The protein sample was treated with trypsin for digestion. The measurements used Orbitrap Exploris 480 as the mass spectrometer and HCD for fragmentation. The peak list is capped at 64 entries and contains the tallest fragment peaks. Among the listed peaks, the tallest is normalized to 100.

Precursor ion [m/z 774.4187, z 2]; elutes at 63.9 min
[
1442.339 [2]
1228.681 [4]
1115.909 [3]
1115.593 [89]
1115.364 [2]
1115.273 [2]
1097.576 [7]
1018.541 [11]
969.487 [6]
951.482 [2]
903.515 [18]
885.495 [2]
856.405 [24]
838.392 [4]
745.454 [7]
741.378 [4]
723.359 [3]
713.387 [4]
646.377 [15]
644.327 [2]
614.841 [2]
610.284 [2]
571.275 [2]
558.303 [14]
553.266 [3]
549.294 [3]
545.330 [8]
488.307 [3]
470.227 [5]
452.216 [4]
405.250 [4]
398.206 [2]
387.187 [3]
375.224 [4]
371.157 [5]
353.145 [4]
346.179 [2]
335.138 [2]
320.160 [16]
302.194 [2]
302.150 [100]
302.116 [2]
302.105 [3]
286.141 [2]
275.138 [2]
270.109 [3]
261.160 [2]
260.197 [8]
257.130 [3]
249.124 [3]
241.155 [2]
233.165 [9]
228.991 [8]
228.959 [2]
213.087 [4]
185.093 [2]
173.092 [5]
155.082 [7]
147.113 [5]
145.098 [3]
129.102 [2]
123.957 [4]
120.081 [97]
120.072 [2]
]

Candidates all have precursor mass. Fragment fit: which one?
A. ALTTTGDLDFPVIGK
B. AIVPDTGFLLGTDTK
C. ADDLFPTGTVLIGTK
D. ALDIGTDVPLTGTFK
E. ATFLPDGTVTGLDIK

E, sequence ATFLPDGTVTGLDIK.

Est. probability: 0.99
Assigned peaks:
120.081	imm. F
129.102	y1-H2O
145.098	a2
147.113	y1
155.082	b2-H2O
173.092	b2
185.093	internal PD-CO
213.087	internal PD
233.165	internal FL-CO
249.124	internal TF
260.197	y2
261.160	internal FL
270.109	internal PDG
286.141	internal GLD
302.150	b3-H2O
320.160	b3
371.157	internal PDGT
375.224	y3
387.187	internal TGLD
470.227	internal PDGTV
488.307	y4
545.330	y5
549.294	y11-H2O++
558.303	y11++
571.275	internal PDGTVT
614.841	y12++
646.377	y6
903.515	y9
1018.541	y10
1097.576	y11-H2O
1115.593	y11
1228.681	y12